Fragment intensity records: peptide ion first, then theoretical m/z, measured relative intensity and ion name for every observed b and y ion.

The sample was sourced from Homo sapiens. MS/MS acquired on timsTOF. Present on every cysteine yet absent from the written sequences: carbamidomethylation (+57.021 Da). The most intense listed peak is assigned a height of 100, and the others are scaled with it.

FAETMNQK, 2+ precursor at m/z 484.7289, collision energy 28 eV
	[219.113, 21] b2
	[275.171, 31] y2
	[348.155, 41] b3
	[389.214, 51] y3
	[449.203, 25] b4
	[520.255, 30] y4
	[580.244, 20] b5
	[621.302, 68] y5
	[750.345, 100] y6
	[821.382, 58] y7
	[822.345, 21] b7

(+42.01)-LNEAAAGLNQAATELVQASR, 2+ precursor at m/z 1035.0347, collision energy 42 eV
	[262.151, 38] y2
	[270.145, 38] b2
	[333.188, 50] y3
	[399.187, 24] b3
	[461.247, 30] y4
	[470.225, 47] b4
	[541.262, 89] b5
	[560.315, 24] y5
	[612.299, 100] b6
	[669.320, 32] b7
	[673.399, 60] y6
	[782.404, 11] b8
	[802.442, 57] y7
	[896.447, 22] b9
	[903.489, 23] y8
	[974.527, 48] y9
	[1024.506, 15] b10
	[1045.564, 18] y10
	[1095.543, 10] b11
	[1166.580, 19] b12
	[1173.622, 30] y11
	[1267.628, 18] b13
	[1287.665, 11] y12
	[1400.749, 22] y13
	[1457.771, 13] y14
	[1528.808, 20] y15
	[1608.823, 24] b16
	[1670.882, 15] y17

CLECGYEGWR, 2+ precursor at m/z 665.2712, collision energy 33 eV
	[274.122, 35] b2
	[403.165, 33] b3
	[418.220, 40] y3
	[547.262, 100] y4
	[563.195, 42] b4
	[710.326, 36] y5
	[767.347, 40] y6
	[783.280, 35] b6
	[927.378, 36] y7
	[1056.420, 25] y8
	[1169.504, 18] y9

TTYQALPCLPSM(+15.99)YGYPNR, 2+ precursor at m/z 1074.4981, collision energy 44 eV
	[386.215, 18] y3
	[494.225, 34] b4
	[565.262, 36] b5
	[678.346, 100] b6
	[916.398, 35] y7
	[1048.513, 17] b9
	[1100.483, 17] y9
	[1213.567, 17] y10
	[1232.598, 17] b11
	[1373.598, 31] y11
	[1470.650, 18] y12

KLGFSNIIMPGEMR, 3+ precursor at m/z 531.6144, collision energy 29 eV
	[435.202, 100] y3
	[589.276, 76] y5
	[647.351, 60] b6
	[720.317, 28] y6
	[760.435, 68] b7
	[833.401, 34] y7
	[873.519, 65] b8

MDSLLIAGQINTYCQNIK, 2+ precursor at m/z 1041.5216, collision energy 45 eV
	[334.107, 25] b3
	[374.240, 15] y3
	[447.191, 28] b4
	[502.298, 25] y4
	[560.275, 100] b5
	[662.329, 74] y5
	[673.359, 28] b6
	[744.396, 67] b7
	[801.417, 16] b8
	[825.392, 33] y6
	[926.440, 37] y7
	[929.476, 16] b9
	[1040.483, 55] y8
	[1042.560, 37] b10
	[1153.567, 52] y9
	[1156.603, 17] b11
	[1257.651, 15] b12
	[1281.626, 48] y10
	[1338.647, 16] y11
	[1409.684, 22] y12
	[1522.768, 11] y13